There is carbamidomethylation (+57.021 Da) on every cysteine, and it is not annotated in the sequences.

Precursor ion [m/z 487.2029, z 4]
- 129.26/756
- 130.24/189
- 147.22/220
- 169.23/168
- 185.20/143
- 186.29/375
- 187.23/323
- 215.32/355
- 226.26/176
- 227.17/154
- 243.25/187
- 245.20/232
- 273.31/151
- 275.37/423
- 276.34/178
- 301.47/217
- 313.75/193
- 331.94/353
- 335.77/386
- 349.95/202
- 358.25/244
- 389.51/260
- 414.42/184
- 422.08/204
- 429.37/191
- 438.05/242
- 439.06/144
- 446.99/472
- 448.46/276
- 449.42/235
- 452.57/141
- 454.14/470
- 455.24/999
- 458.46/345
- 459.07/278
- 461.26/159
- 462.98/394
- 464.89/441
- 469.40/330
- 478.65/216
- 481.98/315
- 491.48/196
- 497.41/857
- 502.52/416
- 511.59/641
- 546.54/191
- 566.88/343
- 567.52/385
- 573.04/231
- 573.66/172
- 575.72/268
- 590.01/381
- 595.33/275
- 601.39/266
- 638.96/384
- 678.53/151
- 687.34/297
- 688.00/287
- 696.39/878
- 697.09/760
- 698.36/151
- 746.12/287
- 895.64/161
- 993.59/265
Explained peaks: {"147.22": "y1", "275.37": "y2", "331.94": "y6++", "446.99": "y8++", "511.59": "y9++", "575.72": "y10++", "497.41": "y13+++", "243.25": "b2", "358.25": "b3", "696.39": "y13-H3PO4++", "746.12": "y14-H3PO4++", "698.36": "b7-H3PO4", "414.42": "b8-H3PO4++", "454.14": "b8-H2O++", "215.32": "a2", "462.98": "p-H3PO4++++"}
Match: IEDVGS[+79.9663]DEEDDSGKDKK - 80% or IEDVGSDEEDDS[+79.9663]GKDKK - 20%
Neutral mass: 1944.782 Da

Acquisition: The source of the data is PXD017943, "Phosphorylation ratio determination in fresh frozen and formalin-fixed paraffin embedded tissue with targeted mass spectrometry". The biological source of the sample is Homo sapiens. Conditions of this sample: material: fresh frozen brain tissue; clinical group: normal brain. Instrument = Orbitrap Fusion Lumos. Expect fragment mass errors of up to 0.5 m/z.